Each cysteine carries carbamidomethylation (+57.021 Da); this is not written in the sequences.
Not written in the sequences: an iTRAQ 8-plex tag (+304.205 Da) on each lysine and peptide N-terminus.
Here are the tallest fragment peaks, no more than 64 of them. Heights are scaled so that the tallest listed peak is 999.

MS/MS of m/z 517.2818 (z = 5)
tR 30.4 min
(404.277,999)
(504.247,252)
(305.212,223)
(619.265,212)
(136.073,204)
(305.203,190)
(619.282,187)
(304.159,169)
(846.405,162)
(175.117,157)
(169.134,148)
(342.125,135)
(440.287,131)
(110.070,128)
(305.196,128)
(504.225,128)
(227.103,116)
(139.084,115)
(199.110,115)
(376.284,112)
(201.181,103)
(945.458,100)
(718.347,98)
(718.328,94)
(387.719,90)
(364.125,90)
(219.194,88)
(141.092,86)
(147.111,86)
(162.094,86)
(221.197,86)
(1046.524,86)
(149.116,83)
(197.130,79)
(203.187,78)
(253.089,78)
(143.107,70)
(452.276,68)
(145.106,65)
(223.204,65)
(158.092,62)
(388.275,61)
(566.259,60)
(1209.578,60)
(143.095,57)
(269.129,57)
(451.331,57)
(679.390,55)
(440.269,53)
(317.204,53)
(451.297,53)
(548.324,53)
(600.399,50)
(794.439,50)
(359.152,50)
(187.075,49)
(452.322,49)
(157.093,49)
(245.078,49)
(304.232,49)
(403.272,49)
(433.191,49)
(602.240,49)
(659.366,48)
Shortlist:
1. VPVPEDKYTVQVDAEER (confidence 99%)
Mods: only the fixed ones | Theoretical neutral mass: 2581.3849 Da | Mass error: -4.8 ppm | Intensity explained: 45% | Backbone bonds with an ion: 11 of 16 | Organism: Felis catus | Observed mass: 2581.373 Da
Assigned peaks:
136.073 → immonium Y
158.092 → y1-NH3
175.117 → y1
304.159 → y2
305.212 → cleaved tag
342.125 → internal PED
376.284 → a1
404.277 → b1
504.247 → y4
600.399 → b3
602.240 → y5-NH3
619.265 → y5
718.328 → y6
846.405 → y7
945.458 → y8
1046.524 → y9
1209.578 → y10

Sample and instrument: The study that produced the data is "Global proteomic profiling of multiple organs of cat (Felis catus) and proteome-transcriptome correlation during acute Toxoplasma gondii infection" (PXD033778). Species sampled: Felis catus. The sample: time: 7 days post-infection. The protein sample was treated with trypsin for digestion. For these measurements the instrument was TripleTOF 5600.